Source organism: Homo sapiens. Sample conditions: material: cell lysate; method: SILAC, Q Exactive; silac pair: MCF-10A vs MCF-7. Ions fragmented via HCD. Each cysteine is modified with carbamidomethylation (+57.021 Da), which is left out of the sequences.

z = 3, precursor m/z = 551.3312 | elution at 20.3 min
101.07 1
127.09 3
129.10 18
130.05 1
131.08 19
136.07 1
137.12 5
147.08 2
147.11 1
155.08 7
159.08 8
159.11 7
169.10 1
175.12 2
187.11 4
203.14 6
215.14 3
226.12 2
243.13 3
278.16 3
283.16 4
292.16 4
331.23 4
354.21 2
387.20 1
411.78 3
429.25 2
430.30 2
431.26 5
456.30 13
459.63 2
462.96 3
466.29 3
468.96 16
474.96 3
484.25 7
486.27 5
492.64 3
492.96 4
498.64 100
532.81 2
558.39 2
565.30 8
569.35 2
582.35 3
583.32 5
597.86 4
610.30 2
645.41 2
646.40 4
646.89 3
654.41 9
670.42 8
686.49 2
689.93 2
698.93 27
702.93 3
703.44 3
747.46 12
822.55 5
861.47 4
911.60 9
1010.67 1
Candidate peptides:
#1 SAPGGGSKVPQKKVKLA	99%
PTMs: none | Calculated monoisotopic mass: 1650.9781 Da | Source protein: Nucleophosmin (NPM1, P06748) | Residues: 143-159 | Species: Homo sapiens | Observed mass: 1650.972 Da
Matched peaks:
immonium Q 101.07
a2 131.08
b2 159.08
y2 203.14
int. APG 226.12
y3 331.23
int. PQK 354.21
y4 430.30
y8²⁺ 456.30
y14³⁺ 466.29
int. PGGGSK 484.25
y15³⁺ 498.64
y5 558.39
y13²⁺ 670.42
y6 686.49
y14-H2O²⁺ 689.93
y14²⁺ 698.93
y15²⁺ 747.46
y8 911.60
y9 1010.67